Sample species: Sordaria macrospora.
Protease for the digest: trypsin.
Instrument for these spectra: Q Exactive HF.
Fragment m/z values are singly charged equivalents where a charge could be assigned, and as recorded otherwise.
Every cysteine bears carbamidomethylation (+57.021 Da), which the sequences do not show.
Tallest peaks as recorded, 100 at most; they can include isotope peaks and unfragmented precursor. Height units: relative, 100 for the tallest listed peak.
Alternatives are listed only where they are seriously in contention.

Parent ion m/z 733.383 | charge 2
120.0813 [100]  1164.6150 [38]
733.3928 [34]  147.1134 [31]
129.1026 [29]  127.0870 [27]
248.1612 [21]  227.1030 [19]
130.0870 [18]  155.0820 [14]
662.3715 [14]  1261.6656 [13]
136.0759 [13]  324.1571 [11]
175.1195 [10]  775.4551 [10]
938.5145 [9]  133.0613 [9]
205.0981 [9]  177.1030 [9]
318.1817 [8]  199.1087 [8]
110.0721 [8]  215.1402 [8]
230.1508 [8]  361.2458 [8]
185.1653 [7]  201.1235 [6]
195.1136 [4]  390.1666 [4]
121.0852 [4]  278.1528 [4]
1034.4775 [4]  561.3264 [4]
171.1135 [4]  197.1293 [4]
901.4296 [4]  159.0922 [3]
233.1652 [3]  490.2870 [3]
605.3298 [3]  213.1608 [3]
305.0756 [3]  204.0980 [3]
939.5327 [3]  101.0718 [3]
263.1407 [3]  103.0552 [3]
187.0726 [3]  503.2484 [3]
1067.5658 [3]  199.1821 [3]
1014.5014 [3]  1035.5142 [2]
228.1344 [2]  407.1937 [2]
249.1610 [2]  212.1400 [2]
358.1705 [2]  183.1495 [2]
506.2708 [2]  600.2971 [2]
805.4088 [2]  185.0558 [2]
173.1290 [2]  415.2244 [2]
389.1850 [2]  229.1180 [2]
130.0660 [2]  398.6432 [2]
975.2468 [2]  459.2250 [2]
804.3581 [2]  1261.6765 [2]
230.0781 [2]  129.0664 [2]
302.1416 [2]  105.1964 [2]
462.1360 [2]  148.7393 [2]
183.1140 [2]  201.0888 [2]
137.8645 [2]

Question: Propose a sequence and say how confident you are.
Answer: FGPPEYITAELTK
How sure: confident, 99%
Other contenders: none

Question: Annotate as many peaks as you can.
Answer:
* 120.0813 = immonium F
* 121.0852 = immonium F 13C
* 127.0870 = int. GP-28
* 129.1026 = y1-18
* 130.0870 = y1-17
* 136.0759 = immonium Y
* 147.1134 = y1
* 155.0820 = int. GP
* 177.1030 = a2
* 195.1136 = int. PP
* 197.1293 = int. IT-18
* 199.1087 = int. PE-28
* 201.0888 = int. AE
* 205.0981 = b2
* 215.1402 = int. IT
* 227.1030 = int. PE
* 230.1508 = y2-18
* 248.1612 = y2
* 324.1571 = int. PPE
* 361.2458 = y3
* 390.1666 = int. PEY
* 490.2870 = y4
* 503.2484 = int. PEYI
* 561.3264 = y5
* 662.3715 = y6
* 775.4551 = y7
* 938.5145 = y8
* 1067.5658 = y9
* 1164.6150 = y10
* 1261.6656 = y11

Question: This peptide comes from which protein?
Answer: non-specific serine/threonine protein kinase (SMACR_03824, A0A8S8ZMP1), residues 365 to 377.